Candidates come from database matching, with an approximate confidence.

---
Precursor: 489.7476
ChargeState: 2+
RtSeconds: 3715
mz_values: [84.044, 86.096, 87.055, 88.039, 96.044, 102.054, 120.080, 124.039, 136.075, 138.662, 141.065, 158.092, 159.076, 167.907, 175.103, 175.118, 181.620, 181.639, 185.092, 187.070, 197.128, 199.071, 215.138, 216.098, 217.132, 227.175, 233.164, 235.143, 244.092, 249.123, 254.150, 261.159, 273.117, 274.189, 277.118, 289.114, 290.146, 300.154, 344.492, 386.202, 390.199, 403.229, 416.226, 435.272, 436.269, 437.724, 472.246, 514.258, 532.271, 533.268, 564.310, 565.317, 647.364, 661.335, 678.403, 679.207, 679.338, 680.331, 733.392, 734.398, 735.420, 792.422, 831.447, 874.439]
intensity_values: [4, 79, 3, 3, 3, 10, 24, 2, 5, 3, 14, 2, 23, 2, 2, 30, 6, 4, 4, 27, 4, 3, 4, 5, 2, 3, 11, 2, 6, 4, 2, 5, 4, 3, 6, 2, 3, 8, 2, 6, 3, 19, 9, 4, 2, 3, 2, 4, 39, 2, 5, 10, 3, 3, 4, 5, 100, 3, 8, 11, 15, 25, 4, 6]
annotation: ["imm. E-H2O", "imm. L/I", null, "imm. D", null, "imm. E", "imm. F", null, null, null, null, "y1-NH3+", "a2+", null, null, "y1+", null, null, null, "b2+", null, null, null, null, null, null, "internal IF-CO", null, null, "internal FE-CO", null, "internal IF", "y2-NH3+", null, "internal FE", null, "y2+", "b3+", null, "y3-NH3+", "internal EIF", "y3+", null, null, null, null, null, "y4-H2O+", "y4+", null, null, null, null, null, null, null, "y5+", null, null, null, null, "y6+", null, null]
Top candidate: GEIFELDR
Confidence: 99%
Modifications: none
Calculated monoisotopic mass: 977.4818 Da
Bonds covered: 6 of 7
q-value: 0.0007
From protein: Photosystem II CP47 reaction center protein (psbB, P56777)
Residues: 427-434
Taxon: Arabidopsis thaliana
Order not shown by the fragments: G1-E2

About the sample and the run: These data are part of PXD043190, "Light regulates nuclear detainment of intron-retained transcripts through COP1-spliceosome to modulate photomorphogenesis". This one is from Arabidopsis thaliana. Sample conditions: genotype: DCS2 overexpression (YFP tag); treatment: immunoprecipitation bait DCS2 (YFP tag). Protease: trypsin. The instrument in this experiment was Orbitrap Fusion; ions were fragmented by HCD.